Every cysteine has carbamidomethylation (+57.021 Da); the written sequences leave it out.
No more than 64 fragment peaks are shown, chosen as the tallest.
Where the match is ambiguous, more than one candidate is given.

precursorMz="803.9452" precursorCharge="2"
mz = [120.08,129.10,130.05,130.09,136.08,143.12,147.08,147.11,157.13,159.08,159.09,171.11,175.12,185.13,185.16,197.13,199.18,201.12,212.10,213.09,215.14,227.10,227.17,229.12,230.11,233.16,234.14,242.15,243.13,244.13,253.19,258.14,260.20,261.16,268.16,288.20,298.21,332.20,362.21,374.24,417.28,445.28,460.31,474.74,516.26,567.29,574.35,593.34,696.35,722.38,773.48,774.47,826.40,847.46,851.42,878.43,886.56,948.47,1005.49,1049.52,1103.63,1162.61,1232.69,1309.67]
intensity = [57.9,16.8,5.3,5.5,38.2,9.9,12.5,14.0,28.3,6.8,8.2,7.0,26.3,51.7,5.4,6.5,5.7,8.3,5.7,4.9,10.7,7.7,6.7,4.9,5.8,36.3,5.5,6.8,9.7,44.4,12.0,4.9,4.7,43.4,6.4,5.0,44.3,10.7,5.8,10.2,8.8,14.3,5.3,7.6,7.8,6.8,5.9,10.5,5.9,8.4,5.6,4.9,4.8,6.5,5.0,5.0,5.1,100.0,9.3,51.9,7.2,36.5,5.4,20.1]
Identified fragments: 175.12 = y1 +R, 288.20 = y2 +L, 593.34 = y5 +TGF, 722.38 = y6 +E, 851.42 = y7 +E, 948.47 = y8 +P, 474.74 = y8++, 1049.52 = y9 +T, 1162.61 = y10 +L, 1309.67 = y11 +F, 185.13 = b2 +AL, 298.21 = b3 +L, 445.28 = b4 +F, 516.26 = y9-H2O++, 157.13 = a2, 417.28 = a4, 159.08 = TG internal, 197.13 = LT-H2O internal, 199.18 = LL-CO internal, 215.14 = LT internal, 227.10 = PE internal, 227.17 = LL internal, 233.16 = LF-CO internal, 261.16 = LF internal, 362.21 = FLT internal, 374.24 = LLF internal, 120.08 = imm(F)
Shortlist:
1) ALLFLTPEETGFLR | 0.99
PTMs: none
Formula: C76H119N17O21
Theoretical neutral mass: 1605.8766 Da
Share of listed intensity explained: 65%
Backbone bonds with an ion: 10 of 13
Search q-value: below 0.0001
Observed mass: 1605.876 Da

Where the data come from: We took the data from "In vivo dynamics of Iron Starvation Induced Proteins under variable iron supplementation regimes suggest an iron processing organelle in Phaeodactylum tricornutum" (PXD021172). Sample species: Phaeodactylum tricornutum. Recorded for this sample: material: cells. Digestion of the proteins employed trypsin. Tandem mass spectra were obtained on Q Exactive Plus.